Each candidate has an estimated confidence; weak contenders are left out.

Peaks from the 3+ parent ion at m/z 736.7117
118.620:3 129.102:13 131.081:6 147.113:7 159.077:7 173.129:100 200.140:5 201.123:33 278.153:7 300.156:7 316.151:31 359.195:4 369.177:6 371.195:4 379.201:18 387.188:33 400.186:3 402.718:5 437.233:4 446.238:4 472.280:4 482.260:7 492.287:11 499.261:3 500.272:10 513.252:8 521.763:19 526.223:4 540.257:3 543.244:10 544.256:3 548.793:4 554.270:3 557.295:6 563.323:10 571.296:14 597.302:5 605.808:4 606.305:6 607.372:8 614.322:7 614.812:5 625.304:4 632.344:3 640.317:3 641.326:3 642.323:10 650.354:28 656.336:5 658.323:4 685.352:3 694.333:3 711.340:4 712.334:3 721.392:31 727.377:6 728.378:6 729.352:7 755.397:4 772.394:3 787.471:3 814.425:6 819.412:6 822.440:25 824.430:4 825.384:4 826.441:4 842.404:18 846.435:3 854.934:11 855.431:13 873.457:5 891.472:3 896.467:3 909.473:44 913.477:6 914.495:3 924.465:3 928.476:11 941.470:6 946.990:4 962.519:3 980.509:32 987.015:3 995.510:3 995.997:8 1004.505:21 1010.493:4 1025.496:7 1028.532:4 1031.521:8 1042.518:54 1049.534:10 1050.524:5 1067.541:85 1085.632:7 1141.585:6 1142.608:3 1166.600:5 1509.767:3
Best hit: SIDAIAKDNNVSASTASALTMK
ID confidence: 99%
Chemical formula: C91H158N26O35S; Calculated mass: 2207.1104 Da; Mass error: +1.3 ppm; Intensity explained: 78%; Protein match: Periplasmic chaperone PpiD (Celly_0796, F0RCF1); Neutral mass: 2207.113 Da; Stretches of unproven order: S1-I2, K7-D8
Ion assignments: a2 = 173.13, y11 = 1067.54, b10 = 1042.52, y9 = 909.47, b2 = 201.12, b4 = 387.19, y10 = 980.51, y7 = 721.39, b3 = 316.15, y6 = 650.35, y8 = 822.44, y20++ = 1004.51, b10++ = 521.76, y3 = 379.20, b11++ = 571.30, y1-H2O = 129.10, y17++ 13C = 855.43, b9 = 928.48, y4 = 492.29, y17++ = 854.93, y5 = 563.32, y11-H2O = 1049.53, b5 = 500.27, y20-NH3++ = 996.00, b10-NH3++ = 513.25, int(IDA) = 300.16, int(SA) = 159.08, y1 = 147.11, y2 = 278.15, b5-H2O = 482.26, b10-NH3 = 1025.50, b12-NH3++ = 606.31, b11 = 1141.59, b4-H2O = 369.18, y16++ = 819.41, int(SA-CO) = 131.08, b8 = 814.43, y12 = 1166.60, b12++ = 614.81, int(AK) = 200.14, y8-H2O++ = 402.72, y11-NH3 = 1050.52, b12-H2O++ = 605.81, y19++ = 946.99, y9-H2O++ = 446.24, int(DAIA) = 371.20, a4 = 359.20, a5 = 472.28, b13-H2O++ = 641.33, y6-H2O = 632.34

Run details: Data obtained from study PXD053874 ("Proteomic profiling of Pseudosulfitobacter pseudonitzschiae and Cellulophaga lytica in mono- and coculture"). Organisms in this study: Cellulophaga lytica and Pseudosulfitobacter pseudonitzschiae. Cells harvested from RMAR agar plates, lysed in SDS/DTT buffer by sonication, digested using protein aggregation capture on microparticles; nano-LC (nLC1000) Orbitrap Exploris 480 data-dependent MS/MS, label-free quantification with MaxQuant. Conditions of this sample: material: cells from agar colonies; medium: RMAR agar (1.2% agar). Proteins were subjected to digestion with trypsin. The measurements used Orbitrap Exploris 480 as the mass spectrometer and HCD for fragmentation.